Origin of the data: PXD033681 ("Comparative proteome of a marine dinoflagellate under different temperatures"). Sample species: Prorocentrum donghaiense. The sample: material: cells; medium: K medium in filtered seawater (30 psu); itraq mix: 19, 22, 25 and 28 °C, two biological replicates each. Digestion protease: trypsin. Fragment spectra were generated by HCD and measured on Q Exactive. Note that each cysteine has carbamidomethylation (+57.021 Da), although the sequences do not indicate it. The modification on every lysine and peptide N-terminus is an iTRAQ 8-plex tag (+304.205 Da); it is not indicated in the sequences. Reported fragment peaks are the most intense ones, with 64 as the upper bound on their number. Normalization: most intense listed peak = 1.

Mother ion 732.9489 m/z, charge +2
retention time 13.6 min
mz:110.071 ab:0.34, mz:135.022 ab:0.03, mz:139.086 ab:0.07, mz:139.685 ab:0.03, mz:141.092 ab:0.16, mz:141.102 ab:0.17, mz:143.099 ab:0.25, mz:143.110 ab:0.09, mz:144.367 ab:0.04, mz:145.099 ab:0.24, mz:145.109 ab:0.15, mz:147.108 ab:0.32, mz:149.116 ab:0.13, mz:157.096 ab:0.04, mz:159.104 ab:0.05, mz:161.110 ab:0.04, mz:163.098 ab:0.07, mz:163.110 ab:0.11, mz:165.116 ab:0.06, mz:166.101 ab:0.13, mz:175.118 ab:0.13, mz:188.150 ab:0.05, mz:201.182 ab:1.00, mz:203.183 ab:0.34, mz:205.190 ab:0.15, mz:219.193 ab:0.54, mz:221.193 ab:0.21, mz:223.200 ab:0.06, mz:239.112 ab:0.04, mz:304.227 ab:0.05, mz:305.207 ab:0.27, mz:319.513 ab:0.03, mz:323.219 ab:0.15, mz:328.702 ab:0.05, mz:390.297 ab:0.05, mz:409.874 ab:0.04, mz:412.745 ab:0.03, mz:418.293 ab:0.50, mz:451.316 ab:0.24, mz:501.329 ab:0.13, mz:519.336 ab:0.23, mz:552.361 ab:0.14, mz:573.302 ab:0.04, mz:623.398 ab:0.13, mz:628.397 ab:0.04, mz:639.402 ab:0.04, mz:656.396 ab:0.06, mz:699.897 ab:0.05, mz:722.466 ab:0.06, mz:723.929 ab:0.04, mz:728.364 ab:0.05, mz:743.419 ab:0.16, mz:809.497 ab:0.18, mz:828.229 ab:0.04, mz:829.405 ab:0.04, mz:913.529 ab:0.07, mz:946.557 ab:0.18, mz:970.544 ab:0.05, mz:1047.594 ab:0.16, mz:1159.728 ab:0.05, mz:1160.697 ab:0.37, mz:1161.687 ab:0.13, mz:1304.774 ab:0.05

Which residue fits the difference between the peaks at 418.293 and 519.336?
A residue mass of 101.048, that of threonine (T), matches the observed gap of 101.043.

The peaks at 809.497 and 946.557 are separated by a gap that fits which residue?
The distance between the peaks is 137.060, which fits the residue mass of histidine (H), 137.059.

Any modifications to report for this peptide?
The answer is no.

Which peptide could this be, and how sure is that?
LTHSVATK
Reliability: 99%

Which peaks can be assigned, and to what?
immonium H = 110.07, a1 = 390.30, b5-H2O²⁺ = 412.75, b1 = 418.29, y1 = 451.32, b2-H2O = 501.33, b2 = 519.34, y2 = 552.36, y3 = 623.40, a3 = 628.40, b3 = 656.40, y4 = 722.47, prec-H2O²⁺ = 723.93, b4 = 743.42, y5 = 809.50, b6 = 913.53, y6 = 946.56, y7 = 1047.59

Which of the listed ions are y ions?
y1, y2, y3, y4, y5, y6 and y7.

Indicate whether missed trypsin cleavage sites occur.
It has none.

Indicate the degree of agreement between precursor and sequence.
Compared with the calculated m/z (732.9533), the error amounts to -6.1 ppm.

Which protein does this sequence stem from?
methionine adenosyltransferase (PCOR1329_LOCUS9940, A0ABN9Q9A3, Prorocentrum cordatum), residues 204 to 211; it is shared, with other genes numbering 18.